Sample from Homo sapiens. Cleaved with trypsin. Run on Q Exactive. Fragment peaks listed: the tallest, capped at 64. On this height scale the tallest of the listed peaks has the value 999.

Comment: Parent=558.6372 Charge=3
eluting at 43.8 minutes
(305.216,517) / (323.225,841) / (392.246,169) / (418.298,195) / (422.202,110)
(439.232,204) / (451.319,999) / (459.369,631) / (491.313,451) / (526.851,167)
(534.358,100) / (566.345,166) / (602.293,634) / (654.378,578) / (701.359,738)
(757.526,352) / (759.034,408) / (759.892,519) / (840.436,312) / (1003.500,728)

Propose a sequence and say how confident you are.
(tmtpro)-SVYYRVYYTR
P(correct): 99%

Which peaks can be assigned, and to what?
305.216 [whole tag] | 392.246 [b1] | 422.202 [y3-NH3] | 439.232 [y3] | 491.313 [b2] | 602.293 [y4] | 654.378 [b3] | 701.359 [y5] | 840.436 [y6-NH3] | 1003.500 [y7-NH3]